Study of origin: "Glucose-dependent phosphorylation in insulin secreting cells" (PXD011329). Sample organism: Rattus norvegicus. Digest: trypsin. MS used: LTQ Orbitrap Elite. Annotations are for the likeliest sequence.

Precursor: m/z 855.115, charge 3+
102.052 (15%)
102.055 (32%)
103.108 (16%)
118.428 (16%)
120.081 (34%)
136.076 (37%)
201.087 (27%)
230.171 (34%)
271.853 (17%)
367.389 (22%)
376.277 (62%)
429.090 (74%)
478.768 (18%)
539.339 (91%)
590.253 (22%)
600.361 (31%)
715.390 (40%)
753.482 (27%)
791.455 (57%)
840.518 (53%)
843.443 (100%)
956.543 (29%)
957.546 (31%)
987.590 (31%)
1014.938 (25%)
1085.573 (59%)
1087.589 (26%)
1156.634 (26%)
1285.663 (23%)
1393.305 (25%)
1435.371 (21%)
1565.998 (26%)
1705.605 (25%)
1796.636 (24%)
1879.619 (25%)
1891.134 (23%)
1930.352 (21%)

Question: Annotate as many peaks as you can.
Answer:
376.277,y1 +K(+229.16)
539.339,y2 +Y
753.482,y4 +TL
840.518,y5 +S
987.590,y6 +F
600.361,b3 +(+229.16)-ELQ
715.390,b4 +D
843.443,b5 +Q
956.543,b6 +L
1085.573,b7 +E
1156.634,b8 +A
1285.663,b9 +E
201.087,int EA
102.055,immonium E
120.081,immonium F
136.076,immonium Y
230.171,tag ion
957.546,b6 13C

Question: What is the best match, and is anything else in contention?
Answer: (+229.16)-ELQDQLEAEQYFSTLYK(+229.16)
Estimated confidence: firm
Close rivals: none close

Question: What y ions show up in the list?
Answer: y1, y2, y4, y5 and y6.

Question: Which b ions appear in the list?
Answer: b3, b4, b5, b6, b7, b8 and b9.

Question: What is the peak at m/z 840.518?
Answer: At m/z 840.518: y5, corresponding to the last 5 residues (STLYK), charge 1+.